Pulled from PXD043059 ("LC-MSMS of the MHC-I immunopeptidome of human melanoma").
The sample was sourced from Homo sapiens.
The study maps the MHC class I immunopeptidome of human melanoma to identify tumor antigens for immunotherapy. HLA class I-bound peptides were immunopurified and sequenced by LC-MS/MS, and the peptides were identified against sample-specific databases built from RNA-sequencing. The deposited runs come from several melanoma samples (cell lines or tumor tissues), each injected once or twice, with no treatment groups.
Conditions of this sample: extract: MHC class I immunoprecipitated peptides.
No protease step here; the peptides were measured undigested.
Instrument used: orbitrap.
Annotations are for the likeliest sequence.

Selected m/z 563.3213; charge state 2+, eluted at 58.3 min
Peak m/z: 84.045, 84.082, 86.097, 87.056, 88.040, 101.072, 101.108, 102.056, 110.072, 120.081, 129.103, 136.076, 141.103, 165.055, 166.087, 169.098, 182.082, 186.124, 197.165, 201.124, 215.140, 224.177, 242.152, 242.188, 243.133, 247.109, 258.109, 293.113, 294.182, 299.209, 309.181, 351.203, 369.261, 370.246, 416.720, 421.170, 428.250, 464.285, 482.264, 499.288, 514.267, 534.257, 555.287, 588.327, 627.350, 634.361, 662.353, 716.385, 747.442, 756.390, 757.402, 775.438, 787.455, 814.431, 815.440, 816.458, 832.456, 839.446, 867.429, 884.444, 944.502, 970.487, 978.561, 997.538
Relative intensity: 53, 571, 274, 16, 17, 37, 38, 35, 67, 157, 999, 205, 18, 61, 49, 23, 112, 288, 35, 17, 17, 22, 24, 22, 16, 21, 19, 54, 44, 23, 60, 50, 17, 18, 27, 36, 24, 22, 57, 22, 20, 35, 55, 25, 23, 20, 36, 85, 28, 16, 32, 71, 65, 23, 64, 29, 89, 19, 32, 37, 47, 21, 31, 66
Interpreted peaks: y1+ 166.09; y2+ 294.18; y3+ 351.20; y4+ 464.29; y5+ 627.35; y6+ 756.39; y7+ 884.44; y8+ 997.54; b2+ 242.19; b3+ 370.25; b4+ 499.29; b5+ 662.35; b6+ 775.44; b7+ 832.46; y7-NH3+ 867.43; b2-H2O+ 224.18; b4-NH3+ 482.26; b7-NH3+ 815.44; a1+ 101.11; a5+ 634.36; a6+ 747.44; int LGK 299.21; int QEY 421.17; int LQEY 534.26; imm. E-H2O 84.05; imm. K-NH3 84.08; imm. L/I 86.10; imm. Q 101.07; imm. E 102.06; imm. F 120.08; imm. Y 136.08
ID: KLQEYLGKF, 0.99
Chemical formula: C54H84N12O14
Calculated mass: 1124.6230 Da
Source protein: La-related protein 1 (LARP1, Q6PKG0)
Protein positions: 1010-1018
Residues whose order the peaks leave open: none